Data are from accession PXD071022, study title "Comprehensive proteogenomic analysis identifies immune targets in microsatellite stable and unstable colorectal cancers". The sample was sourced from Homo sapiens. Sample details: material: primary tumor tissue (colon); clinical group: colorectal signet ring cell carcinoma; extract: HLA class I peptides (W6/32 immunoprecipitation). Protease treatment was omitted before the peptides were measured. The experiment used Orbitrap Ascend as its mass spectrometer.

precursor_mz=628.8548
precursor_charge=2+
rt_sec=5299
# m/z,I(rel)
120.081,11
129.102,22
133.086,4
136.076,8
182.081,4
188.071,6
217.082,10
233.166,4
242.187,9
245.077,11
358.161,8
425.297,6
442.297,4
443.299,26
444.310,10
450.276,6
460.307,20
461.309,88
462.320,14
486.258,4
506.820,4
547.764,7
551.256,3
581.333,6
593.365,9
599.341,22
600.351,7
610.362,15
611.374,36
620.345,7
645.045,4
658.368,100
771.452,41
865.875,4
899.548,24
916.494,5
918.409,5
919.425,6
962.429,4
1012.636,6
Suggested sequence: DELKIPIRSW (90%)
Precursor mass error: +2.0 ppm
Backbone bonds with an ion: 4 of 9
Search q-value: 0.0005
From protein: Protein transport protein Sec23B (SEC23B, Q15437)
Protein positions: 306-315
Organism: Homo sapiens
Residues the ladder does not order: D1-E2, P6-W10
Peaks accounted for: 658.368 (y5) | 771.452 (y6) | 899.548 (y7) | 599.341 (b5) | 245.077 (b2) | 217.082 (a2) | 242.187 (int(LK)) | 358.161 (b3) | 620.345 (prec-17(2+)) | 450.276 (y7(2+)) | 581.333 (b5-18) | 1012.636 (y8) | 486.258 (b4) | 506.820 (y8(2+))